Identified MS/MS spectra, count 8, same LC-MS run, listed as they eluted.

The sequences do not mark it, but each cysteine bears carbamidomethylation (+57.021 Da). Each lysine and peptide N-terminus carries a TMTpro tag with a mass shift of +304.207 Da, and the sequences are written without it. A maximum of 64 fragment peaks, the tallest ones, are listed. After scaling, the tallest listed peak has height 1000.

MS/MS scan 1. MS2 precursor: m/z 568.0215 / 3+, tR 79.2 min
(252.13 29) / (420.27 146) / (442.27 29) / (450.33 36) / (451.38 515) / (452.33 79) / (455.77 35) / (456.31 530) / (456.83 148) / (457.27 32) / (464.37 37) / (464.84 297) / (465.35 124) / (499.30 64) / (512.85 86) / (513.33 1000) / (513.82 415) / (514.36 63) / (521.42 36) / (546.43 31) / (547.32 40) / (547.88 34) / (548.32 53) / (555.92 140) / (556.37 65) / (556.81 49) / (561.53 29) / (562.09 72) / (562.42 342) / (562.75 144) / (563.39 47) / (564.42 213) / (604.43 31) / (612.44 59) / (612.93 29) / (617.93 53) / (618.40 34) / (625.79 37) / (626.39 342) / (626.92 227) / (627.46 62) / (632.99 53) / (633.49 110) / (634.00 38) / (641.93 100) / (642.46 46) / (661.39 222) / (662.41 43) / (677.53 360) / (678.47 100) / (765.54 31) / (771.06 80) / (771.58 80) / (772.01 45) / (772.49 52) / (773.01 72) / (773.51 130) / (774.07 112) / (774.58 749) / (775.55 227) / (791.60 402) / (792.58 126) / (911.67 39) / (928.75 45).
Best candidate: DQLIHNLLK
Match confidence: almost certain, 99%
Runners-up: none
Modifications: only the fixed ones | Formula: C65[13C]14H134N16[15N]4O20 | Intensity explained: 67% | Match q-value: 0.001 | Neutral mass: 1701.043 Da | Stretches of unproven order: none
Peak labels: [(451.38, "y(1)"), (564.42, "y(2)"), (677.53, "y(3)"), (791.60, "y(4)"), (928.75, "y(5)"), (464.84, "y(5)^2"), (521.42, "y(6)^2"), (641.93, "y(8)^2"), (420.27, "b(1)"), (548.32, "b(2)"), (661.39, "b(3)"), (774.58, "b(4)"), (456.31, "b(5)^2"), (513.33, "b(6)^2"), (626.39, "b(8)^2"), (546.43, "y(2)-18"), (633.49, "a(3) or y(8)-17^2"), (562.42, "prec-18^3"), (452.33, "y(1) isotope"), (662.41, "b(3) isotope"), (678.47, "y(3) isotope"), (775.55, "b(4) isotope"), (792.58, "y(4) isotope")]

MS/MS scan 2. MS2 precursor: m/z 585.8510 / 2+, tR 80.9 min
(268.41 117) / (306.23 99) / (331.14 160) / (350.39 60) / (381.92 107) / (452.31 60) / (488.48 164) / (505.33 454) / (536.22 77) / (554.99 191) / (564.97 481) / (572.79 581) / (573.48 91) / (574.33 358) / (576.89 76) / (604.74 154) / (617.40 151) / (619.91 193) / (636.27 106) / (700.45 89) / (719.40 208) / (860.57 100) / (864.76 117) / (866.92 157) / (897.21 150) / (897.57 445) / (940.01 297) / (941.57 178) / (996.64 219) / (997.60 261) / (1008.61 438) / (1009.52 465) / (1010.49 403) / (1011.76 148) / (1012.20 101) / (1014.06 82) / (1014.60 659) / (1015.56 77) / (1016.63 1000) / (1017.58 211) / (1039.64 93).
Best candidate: FIAGFGVR
Match confidence: highly likely, 90%
Runners-up: none
Modifications: only the fixed ones | Formula: C50[13C]7H88N12[15N]2O12 | Intensity explained: 15% | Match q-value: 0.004 | Neutral mass: 1169.687 Da | Stretches of unproven order: I2-A3, G4-F5
Peak labels: [(331.14, "y(3)"), (268.41, "y(5)^2"), (719.40, "y(7)"), (452.31, "b(1)"), (636.27, "b(3)"), (897.57, "b(6)"), (996.64, "b(7)"), (576.89, "prec-18^2")]

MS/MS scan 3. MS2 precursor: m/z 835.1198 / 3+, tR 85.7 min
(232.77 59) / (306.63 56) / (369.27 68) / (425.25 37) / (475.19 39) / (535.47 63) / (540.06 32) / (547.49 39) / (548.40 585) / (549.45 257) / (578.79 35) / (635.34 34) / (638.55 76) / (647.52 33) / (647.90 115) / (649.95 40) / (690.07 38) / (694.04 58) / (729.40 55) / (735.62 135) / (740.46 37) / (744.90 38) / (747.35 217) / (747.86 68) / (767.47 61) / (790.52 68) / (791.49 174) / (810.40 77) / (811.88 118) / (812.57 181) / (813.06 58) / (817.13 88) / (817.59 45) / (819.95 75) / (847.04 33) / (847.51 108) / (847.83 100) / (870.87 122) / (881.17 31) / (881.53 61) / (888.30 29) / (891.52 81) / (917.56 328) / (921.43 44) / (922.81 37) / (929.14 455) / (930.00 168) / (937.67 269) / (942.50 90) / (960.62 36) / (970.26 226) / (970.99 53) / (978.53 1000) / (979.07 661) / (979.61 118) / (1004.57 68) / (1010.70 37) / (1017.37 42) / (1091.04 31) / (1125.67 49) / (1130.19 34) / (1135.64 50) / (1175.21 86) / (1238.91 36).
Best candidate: RPCFSALELDEAYVPK
Match confidence: almost certain, 99%
Runners-up: none
Modifications: only the fixed ones | Formula: C101[13C]14H181N23[15N]4O32S | Intensity explained: 41% | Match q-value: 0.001 | Neutral mass: 2502.338 Da | Stretches of unproven order: R1-F4, S5-E8, P15-K16
Peak labels: [(548.40, "y(2)"), (647.52, "y(3)"), (810.40, "y(4)"), (881.53, "y(5)"), (1010.70, "y(6)"), (1125.67, "y(7)"), (1238.91, "y(8)"), (819.95, "y(12)^2"), (690.07, "b(9)^2"), (747.35, "b(10)^2"), (811.88, "b(11)^2"), (847.83, "b(12)^2"), (929.14, "b(13)^2"), (978.53, "b(14)^2"), (549.45, "y(2) isotope")]

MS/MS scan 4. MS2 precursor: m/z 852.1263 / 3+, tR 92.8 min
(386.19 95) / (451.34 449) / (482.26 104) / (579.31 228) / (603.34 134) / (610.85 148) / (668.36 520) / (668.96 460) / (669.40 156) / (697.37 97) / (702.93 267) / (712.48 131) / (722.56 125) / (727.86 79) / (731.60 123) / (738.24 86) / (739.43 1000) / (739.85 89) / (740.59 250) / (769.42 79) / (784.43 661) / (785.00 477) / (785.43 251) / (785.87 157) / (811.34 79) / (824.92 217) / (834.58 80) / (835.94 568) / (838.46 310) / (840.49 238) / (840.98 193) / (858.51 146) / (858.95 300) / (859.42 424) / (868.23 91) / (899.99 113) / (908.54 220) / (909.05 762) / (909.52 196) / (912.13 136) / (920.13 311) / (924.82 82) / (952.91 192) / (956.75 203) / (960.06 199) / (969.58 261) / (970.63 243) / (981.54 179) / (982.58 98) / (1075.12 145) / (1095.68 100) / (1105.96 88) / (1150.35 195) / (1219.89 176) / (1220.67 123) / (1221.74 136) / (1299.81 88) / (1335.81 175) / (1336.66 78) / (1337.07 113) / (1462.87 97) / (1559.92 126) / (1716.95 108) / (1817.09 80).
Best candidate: IYQGNTLQISYMVCQK
Match confidence: highly likely, 90%
Runners-up: none
Modifications: only the fixed ones | Formula: C101[13C]14H186N24[15N]4O32S2 | Intensity explained: 36% | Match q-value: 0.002 | Neutral mass: 2553.357 Da | Stretches of unproven order: I1-T6, L7-I9, S10-Y11
Peak labels: [(451.34, "y(1)"), (579.31, "y(2)"), (739.43, "y(3)"), (838.46, "y(4)"), (969.58, "y(5)"), (981.54, "b(6)"), (1335.81, "b(9)"), (668.36, "b(9)^2"), (1716.95, "b(12)"), (859.42, "b(12)^2"), (908.54, "b(13)^2"), (702.93, "b(10)-18^2"), (784.43, "b(11)-18^2"), (982.58, "b(6) isotope"), (1336.66, "b(9) isotope")]

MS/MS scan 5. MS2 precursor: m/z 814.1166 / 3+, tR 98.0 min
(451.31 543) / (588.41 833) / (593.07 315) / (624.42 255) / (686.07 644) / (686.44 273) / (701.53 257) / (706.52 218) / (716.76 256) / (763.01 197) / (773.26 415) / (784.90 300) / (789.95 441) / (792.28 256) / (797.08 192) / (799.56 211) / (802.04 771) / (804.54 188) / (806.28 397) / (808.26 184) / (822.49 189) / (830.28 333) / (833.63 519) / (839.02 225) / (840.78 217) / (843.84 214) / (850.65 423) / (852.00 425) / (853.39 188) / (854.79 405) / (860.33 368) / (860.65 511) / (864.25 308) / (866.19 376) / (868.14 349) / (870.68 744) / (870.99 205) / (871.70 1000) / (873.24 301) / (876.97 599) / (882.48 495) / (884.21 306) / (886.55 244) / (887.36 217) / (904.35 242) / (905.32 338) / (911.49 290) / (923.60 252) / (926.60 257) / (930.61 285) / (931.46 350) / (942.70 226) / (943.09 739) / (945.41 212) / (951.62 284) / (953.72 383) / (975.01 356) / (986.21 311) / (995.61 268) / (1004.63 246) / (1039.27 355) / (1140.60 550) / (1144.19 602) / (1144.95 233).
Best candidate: GYVLITCAWQNEIHK
Match confidence: highly likely, 90%
Runners-up: none
Modifications: only the fixed ones | Formula: C99[13C]14H176N24[15N]4O29S | Intensity explained: 21% | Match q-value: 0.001 | Neutral mass: 2439.328 Da | Stretches of unproven order: G1-V3, C7-N11
Peak labels: [(451.31, "y(1)"), (588.41, "y(2)"), (701.53, "y(3)"), (624.42, "b(3)"), (850.65, "b(5)"), (951.62, "b(6)"), (806.28, "b(11)^2"), (870.68, "b(12)^2"), (995.61, "b(14)^2"), (926.60, "y(5)-18"), (797.08, "b(11)-18^2"), (923.60, "a(6)"), (808.26, "prec-18^3")]

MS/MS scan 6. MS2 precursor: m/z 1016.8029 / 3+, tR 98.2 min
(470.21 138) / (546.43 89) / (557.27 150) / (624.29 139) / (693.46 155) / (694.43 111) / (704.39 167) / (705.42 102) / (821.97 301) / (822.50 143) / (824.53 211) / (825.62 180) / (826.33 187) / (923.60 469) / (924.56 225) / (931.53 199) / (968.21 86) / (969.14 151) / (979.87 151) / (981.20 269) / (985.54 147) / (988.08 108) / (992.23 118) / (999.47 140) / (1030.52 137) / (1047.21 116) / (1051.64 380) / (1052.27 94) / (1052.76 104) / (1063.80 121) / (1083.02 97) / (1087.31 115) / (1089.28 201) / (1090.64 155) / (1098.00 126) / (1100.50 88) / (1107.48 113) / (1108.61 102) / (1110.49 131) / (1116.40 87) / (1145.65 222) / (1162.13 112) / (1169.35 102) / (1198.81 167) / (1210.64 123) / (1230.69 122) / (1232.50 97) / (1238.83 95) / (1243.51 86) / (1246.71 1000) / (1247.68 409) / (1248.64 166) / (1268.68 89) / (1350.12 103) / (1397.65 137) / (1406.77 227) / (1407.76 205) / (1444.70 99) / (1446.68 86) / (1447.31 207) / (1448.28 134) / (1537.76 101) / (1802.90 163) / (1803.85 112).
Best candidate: LQFMVQGCENMCPSMNLFSHGTR
Match confidence: almost certain, 99%
Runners-up: none
Modifications: only the fixed ones | Formula: C122[13C]7H203N35[15N]2O38S5 | Intensity explained: 49% | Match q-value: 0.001 | Neutral mass: 3047.387 Da | Stretches of unproven order: L1-Q2, G7-C8, P13-M15, H20-R23
Peak labels: [(470.21, "y(4)"), (557.27, "y(5)"), (704.39, "y(6)"), (931.53, "y(8)"), (1406.77, "y(12)"), (1537.76, "y(13)"), (826.33, "y(14)^2"), (999.47, "y(17)^2"), (1063.80, "y(18)^2"), (546.43, "b(2)"), (693.46, "b(3)"), (824.53, "b(4)"), (923.60, "b(5)"), (1051.64, "b(6)"), (1268.68, "b(8)"), (1397.65, "b(9)"), (821.97, "b(11)^2"), (1802.90, "b(12)"), (1116.40, "b(16)^2"), (1090.64, "b(7)-18"), (1246.71, "y(11) or b(18)^2"), (924.56, "b(5) isotope"), (1407.76, "y(12) isotope"), (1803.85, "b(12) isotope")]

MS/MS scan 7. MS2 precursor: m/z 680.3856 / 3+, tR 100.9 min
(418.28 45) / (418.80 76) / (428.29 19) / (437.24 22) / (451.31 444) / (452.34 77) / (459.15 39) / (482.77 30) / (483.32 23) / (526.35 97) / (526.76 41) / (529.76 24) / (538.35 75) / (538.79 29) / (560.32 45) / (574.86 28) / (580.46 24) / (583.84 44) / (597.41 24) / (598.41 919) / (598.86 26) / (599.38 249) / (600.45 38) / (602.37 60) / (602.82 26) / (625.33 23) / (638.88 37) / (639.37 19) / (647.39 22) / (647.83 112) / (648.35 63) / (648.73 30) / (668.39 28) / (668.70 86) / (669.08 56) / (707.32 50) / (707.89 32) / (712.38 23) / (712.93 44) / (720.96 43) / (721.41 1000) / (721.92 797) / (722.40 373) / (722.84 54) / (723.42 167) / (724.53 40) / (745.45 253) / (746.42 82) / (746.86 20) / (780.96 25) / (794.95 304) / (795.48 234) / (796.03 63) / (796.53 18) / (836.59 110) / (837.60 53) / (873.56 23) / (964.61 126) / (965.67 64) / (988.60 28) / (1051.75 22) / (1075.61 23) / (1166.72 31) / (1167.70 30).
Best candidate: IAAYIQSDQFFK
Match confidence: almost certain, 99%
Runners-up: none
Modifications: only the fixed ones | Formula: C84[13C]14H149N17[15N]4O25 | Intensity explained: 57% | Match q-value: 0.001 | Neutral mass: 2038.135 Da | Stretches of unproven order: Y4-I5
Peak labels: [(451.31, "y(1)"), (598.41, "y(2)"), (745.45, "y(3)"), (873.56, "y(4)"), (988.60, "y(5)"), (1075.61, "y(6)"), (538.35, "y(6)^2"), (602.37, "y(7)^2"), (418.28, "b(1)"), (560.32, "b(3)"), (836.59, "b(5)"), (964.61, "b(6)"), (482.77, "b(6)^2"), (1051.75, "b(7)"), (526.35, "b(7)^2"), (1166.72, "b(8)"), (583.84, "b(8)^2"), (647.83, "b(9)^2"), (721.41, "b(10)^2"), (794.95, "b(11)^2"), (452.34, "y(1) isotope"), (746.42, "y(3) isotope"), (837.60, "b(5) isotope"), (965.67, "b(6) isotope")]

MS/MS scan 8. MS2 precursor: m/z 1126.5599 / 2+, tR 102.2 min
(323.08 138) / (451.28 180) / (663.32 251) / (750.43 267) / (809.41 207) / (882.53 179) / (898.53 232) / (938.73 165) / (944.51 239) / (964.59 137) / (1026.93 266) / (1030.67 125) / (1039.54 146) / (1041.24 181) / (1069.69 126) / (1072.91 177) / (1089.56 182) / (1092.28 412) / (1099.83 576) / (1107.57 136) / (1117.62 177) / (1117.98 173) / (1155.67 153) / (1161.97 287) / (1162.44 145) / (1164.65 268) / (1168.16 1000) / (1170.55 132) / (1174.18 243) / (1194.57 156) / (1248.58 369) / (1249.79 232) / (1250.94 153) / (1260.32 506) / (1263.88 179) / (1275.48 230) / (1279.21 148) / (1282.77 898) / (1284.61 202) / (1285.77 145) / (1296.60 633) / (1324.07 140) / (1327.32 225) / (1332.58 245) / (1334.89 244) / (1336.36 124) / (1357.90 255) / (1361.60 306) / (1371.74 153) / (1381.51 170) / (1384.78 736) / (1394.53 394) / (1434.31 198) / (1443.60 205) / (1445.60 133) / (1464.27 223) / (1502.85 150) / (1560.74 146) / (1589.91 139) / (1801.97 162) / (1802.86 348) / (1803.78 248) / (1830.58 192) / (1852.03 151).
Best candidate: GMGLSMGTMICGWDK
Match confidence: highly likely, 90%
Runners-up: none
Modifications: only the fixed ones | Formula: C84[13C]14H160N20[15N]4O27S4 | Intensity explained: 14% | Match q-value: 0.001 | Neutral mass: 2251.105 Da | Stretches of unproven order: G1-L4, G7-T8, I10-C11, G12-D14
Peak labels: [(451.28, "y(1)"), (809.41, "y(4)"), (1371.74, "y(9)"), (1502.85, "y(10)"), (1589.91, "y(11)"), (663.32, "b(4)"), (750.43, "b(5)"), (1039.54, "b(8)"), (1170.55, "b(9)"), (1443.60, "b(11)"), (1801.97, "b(14)"), (1117.62, "prec-18^2")]

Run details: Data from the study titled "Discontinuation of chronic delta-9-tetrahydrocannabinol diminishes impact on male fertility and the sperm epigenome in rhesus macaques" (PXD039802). The sample was obtained from Macaca mulatta. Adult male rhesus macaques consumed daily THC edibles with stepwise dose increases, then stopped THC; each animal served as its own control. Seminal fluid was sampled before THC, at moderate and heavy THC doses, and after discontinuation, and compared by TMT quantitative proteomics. Proteins were subjected to digestion with trypsin. The instrument was Orbitrap Fusion. Fragments were measured at unit resolution, so match them within 0.5 m/z.